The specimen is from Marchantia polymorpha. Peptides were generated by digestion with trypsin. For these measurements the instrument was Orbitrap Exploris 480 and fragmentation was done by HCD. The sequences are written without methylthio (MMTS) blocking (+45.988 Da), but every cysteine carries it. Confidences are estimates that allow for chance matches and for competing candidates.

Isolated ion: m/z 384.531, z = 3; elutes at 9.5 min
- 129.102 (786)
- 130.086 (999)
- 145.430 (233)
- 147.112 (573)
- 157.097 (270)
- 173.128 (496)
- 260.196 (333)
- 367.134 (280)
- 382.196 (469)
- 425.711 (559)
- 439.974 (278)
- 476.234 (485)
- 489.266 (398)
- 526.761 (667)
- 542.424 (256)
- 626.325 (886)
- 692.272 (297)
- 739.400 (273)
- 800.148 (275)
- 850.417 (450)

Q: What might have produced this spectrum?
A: VTTSHHDNLK
Chance of being right: 0.99
Other contenders: none found

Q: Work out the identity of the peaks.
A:
  147.112 y1
  260.196 y2
  489.266 y4
  626.325 y5
  382.196 y6++
  850.417 y7
  425.711 y7++
  476.234 y8++
  526.761 y9++
  129.102 y1-H2O
  130.086 y1-NH3
  173.128 a2
  367.134 int(HDN)

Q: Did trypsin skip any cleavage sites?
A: No.

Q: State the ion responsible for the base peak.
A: m/z 130.086, ion y1-NH3, the last residue (K), charge 1+ after loss of ammonia.

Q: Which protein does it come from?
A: PHD-type domain-containing protein (Mp_1g01670, A0AAF6AKG2), residues 164 to 173.

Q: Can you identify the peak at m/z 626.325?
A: The peak at m/z 626.325 is y5: the last 5 residues (HDNLK), charge 1+.